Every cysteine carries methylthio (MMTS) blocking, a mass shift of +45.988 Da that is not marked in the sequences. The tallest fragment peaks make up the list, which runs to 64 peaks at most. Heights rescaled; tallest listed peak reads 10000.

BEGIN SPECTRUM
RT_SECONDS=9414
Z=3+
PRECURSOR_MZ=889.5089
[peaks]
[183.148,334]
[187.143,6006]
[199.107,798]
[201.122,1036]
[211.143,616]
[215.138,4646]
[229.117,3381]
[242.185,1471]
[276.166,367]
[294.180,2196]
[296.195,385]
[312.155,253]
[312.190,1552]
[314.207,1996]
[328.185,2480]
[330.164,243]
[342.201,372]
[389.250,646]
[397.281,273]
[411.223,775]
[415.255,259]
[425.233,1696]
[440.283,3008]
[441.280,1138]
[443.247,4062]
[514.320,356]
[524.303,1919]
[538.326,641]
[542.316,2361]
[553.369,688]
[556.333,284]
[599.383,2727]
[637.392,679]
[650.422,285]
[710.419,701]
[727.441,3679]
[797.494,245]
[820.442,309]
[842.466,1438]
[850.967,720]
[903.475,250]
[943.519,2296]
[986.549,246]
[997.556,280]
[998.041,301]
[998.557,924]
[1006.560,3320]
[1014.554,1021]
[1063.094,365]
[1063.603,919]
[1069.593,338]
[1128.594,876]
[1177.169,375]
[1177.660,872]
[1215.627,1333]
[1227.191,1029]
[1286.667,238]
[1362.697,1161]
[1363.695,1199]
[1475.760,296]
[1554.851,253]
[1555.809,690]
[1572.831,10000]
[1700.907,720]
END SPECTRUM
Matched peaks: 1572.831 is y14; 187.143 is a2; 215.138 is b2; 443.247 is b4; 727.441 is y6; 229.117 is internal VE; 1006.560 is y18++; 440.283 is internal PTLK; 599.383 is y5; 328.185 is internal VEV; 542.316 is b5; 943.519 is y8; 294.180 is internal LPT-H2O; 314.207 is b3; 524.303 is b5-H2O; 425.233 is b4-H2O; 312.190 is internal LPT; 242.185 is internal LK; 842.466 is y7; 1215.627 is y11; 1363.695 is y12 iso1; 1362.697 is y12; 201.122 is internal VE-CO; 1014.554 is y9; 1128.594 is y10; 199.107 is internal PT; 850.967 is y15++; 1700.907 is y15; 710.419 is y6-NH3; 1555.809 is y14-NH3; 637.392 is b6-H2O; 389.250 is y3; 211.143 is internal LP; 296.195 is b3-H2O; 1177.169 is y21++; 342.201 is internal IVE; 276.166 is y2; 1063.094 is y19++; 514.320 is a5; 183.148 is internal LP-CO; 998.041 is y18-NH3++; 650.422 is internal PTLKPI; 997.556 is y18-H2O++; 415.255 is a4
Proposed sequence: TIVEVLPTLKPIFSNATDQPILTR
Chance of being right: 0.99
Other contenders: n/a
Elemental formula: C122H204N30O36 | Intensity explained: 88% | Backbone bonds with an ion: 17 of 23 | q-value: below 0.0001 | Protein: Ubiquitin fusion degradation protein 4 (UFD4, P33202) | Taxon: Saccharomyces cerevisiae | Neutral mass: 2665.505 Da

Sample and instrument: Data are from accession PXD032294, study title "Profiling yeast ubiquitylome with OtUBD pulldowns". Sample from Saccharomyces cerevisiae. Sample conditions: material: whole cell lysate, affinity pulldown eluate; medium: YPD; time: mid-exponential phase. Enzyme: trypsin. The instrument used was Q Exactive.